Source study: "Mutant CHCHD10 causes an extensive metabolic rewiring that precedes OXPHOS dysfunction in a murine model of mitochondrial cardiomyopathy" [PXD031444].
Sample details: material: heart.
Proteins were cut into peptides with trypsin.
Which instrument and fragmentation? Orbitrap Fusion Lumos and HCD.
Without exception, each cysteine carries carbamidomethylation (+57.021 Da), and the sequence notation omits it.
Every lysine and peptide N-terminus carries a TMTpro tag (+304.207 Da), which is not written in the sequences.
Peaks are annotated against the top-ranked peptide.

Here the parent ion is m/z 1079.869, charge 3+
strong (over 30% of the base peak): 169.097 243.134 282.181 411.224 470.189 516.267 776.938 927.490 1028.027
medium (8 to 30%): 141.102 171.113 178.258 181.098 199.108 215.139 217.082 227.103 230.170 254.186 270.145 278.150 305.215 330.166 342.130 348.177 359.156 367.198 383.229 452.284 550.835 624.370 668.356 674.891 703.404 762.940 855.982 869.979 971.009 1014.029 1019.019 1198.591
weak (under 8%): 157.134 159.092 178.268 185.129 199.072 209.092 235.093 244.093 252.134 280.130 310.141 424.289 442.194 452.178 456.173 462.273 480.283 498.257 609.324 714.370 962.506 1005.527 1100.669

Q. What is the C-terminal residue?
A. Serine, symbol S.

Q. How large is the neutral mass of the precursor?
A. In daltons, 3236.585, from (m/z − 1.00728) × 3.

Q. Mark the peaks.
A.
mz,ion
235.093,y2
348.177,y3
516.267,y5
714.370,y7
452.284,b1
668.356,b3
1100.669,b4
550.835,b4 2+
624.370,b5 2+
674.891,b6 2+
703.404,b7 2+
776.938,b8 2+
869.979,b9 2+
927.490,b10 2+
971.009,b11 2+
1028.027,b12 2+
1198.591,b15 2+
217.082,y2-H2O
330.166,y3-H2O
498.257,y5-H2O
1019.019,b12-H2O 2+
424.289,a1
252.134,int(TPA-H2O)
270.145,int(TPA)
282.181,int(PAI)
342.130,int(PED)
367.198,int(PTPA)
383.229,int(TPAI)
411.224,int(PAIE)
442.194,int(DQPT)
456.173,int(NPED)
470.189,int(PEDQ)
480.283,int(PTPAI)
609.324,int(PTPAIE)
159.092,imm W
305.215,whole tag

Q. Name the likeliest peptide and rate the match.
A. FTDKFTGFWDSNPEDQPTPAIES (confident, 99%)

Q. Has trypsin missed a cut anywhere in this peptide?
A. 1 in total, after K4.